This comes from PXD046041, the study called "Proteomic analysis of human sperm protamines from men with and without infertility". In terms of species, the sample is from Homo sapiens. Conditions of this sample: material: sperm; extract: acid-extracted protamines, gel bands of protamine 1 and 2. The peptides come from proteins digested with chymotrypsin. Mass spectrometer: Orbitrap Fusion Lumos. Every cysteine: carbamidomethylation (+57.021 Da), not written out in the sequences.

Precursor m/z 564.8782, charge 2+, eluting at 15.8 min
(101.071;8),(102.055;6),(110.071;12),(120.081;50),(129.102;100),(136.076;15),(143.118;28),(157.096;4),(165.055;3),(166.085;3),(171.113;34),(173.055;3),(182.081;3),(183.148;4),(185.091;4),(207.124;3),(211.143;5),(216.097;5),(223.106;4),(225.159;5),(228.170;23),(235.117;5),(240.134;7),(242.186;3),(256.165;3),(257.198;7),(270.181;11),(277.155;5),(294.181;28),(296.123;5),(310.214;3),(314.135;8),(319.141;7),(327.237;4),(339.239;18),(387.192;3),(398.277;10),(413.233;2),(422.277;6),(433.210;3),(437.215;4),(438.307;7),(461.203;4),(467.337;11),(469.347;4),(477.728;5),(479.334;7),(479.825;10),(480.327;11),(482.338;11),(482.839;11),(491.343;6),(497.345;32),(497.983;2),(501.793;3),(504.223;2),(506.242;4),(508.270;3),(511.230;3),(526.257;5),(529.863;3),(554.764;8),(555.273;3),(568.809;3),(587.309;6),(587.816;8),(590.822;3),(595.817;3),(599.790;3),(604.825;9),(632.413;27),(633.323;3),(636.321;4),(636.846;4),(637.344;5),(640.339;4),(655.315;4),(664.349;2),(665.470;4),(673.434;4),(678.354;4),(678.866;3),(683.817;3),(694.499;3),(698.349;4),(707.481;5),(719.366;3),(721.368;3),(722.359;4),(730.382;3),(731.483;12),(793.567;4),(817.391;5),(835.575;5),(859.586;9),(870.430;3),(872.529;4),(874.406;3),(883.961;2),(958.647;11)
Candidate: AVVKVPLKKF, high
Calculated mass: 1127.7431 Da
Error: -1.1 ppm
Intensity explained: 46%
Bond coverage: 7 of 9
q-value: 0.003
Species: Homo sapiens
Cleavage: one end was not made by the enzyme
Identified fragments: {"immonium F": 120.081, "b2": 171.113, "b5": 497.345, "a2": 143.118, "y2": 294.181, "y5": 632.413, "int PLK": 339.239, "y6": 731.483, "b9 2+ isotope": 482.839, "b9 2+": 482.338, "y8": 958.647, "int PLKK": 467.337, "b3": 270.181, "y8 2+ isotope": 480.327, "y8 2+": 479.825, "b4": 398.277, "b5-H2O": 479.334, "int KVPL": 438.307, "y3": 422.277, "y2-NH3": 277.155, "b7": 707.481, "b8": 835.575, "a5": 469.347, "int VVK": 327.237, "int VPL": 310.214, "a3": 242.186, "y1": 166.085}